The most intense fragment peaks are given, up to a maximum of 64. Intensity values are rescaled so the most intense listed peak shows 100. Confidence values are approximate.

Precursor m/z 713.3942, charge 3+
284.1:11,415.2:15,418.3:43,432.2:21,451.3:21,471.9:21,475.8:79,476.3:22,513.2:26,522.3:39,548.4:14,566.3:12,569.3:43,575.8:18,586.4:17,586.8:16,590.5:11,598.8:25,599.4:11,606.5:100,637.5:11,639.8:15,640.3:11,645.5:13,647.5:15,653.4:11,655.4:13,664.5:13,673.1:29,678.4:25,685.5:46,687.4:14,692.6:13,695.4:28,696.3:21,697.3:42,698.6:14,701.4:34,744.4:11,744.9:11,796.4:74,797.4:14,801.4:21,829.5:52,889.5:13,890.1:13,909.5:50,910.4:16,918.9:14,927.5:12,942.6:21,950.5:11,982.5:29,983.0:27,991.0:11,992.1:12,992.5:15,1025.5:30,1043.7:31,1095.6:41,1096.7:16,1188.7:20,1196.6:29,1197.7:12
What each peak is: y4-NH3 or b5^2 at 415.2; b1 at 418.3; y4 at 432.2; b7^2 at 522.3; y9^2 at 548.4; y5 at 569.3; b3 at 586.4; y10^2 at 598.8; b8-H2O^2 at 606.5; y11^2 at 655.4; y6 at 697.3; b4 at 701.4; y7 at 796.4; y7 M+1 at 797.4; b5 at 829.5; b13^2 at 889.5; y8 at 909.5; y8 M+1 at 910.4; b6 at 942.6; b15^2 at 982.5; b7 at 1043.7; y9 at 1095.6; y9 M+1 at 1096.7; y10 at 1196.6; y10 M+1 at 1197.7
Possible peptides:
1. [+304.2071]-LPADQLTWIVQHAADR (prob. 0.99)
Mods: a TMTpro tag on the N-terminus; Chemical formula: C90[13C]7H153N25[15N]2O27; Theoretical neutral mass: 2137.1605 Da; Error: +0.1 ppm; Backbone bonds with an ion: 13 of 15; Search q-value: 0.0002; Source protein: 3-methylmercaptopropionyl-CoA ligase (DmdB) (KY5_3951c, A0A291QB85); Taxon: Streptomyces formicae; Precursor neutral mass: 2137.161 Da

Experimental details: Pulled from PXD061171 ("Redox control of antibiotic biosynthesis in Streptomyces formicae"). Material from Streptomyces formicae was analysed. Recorded for this sample: material: whole-cell biomass; medium: SFM agar; time: 5 days growth. Protease for the digest: trypsin. Instrument: Orbitrap Eclipse; fragmentation: CID. Low-resolution MS/MS; allow 0.5 m/z on fragment masses.